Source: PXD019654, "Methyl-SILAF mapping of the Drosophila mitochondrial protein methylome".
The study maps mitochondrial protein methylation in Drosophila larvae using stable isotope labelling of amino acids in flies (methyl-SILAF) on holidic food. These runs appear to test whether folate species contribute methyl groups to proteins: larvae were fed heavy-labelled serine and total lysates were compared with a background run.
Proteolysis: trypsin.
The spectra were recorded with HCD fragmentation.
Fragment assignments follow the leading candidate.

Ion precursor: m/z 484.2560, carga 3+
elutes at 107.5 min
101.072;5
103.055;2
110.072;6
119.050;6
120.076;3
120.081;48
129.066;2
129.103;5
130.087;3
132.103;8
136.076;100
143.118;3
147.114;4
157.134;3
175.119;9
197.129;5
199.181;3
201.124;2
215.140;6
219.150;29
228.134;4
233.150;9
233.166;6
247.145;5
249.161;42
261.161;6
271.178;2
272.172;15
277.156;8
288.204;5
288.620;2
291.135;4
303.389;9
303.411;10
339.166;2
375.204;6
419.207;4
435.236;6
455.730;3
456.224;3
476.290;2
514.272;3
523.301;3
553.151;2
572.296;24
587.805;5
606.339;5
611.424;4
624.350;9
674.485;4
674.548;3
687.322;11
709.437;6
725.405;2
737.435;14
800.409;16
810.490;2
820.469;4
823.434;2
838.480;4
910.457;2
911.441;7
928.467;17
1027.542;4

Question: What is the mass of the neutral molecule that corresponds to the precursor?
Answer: The neutral mass is 1449.746 Da, from (m/z − 1.00728) × 3.

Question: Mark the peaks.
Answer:
imm. Y: 136.076
imm. F: 120.081
a2: 249.161
internal FV-CO: 219.150
y4: 572.296
y7: 928.467
y6: 800.409
y2: 272.172
y5: 687.322
y1: 175.119
b2: 277.156
y7-NH3: 911.441
y3: 435.236
imm. H: 110.072
internal LF: 261.161
internal FVQ: 375.204
internal LF-CO: 233.166
imm. Q: 101.072
internal FV: 247.145
y9++: 587.805
y8: 1027.542
internal VQ: 228.134
y7-H2O++: 455.730
y7-NH3++: 456.224
y8++: 514.272
y7-H2O: 910.457

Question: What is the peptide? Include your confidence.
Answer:
  YLFVQLDHYPR | near certain

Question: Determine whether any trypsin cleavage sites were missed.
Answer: There are none.

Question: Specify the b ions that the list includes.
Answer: b2.

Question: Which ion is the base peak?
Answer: That's imm. Y at m/z 136.076, in other words the immonium ion of tyrosine.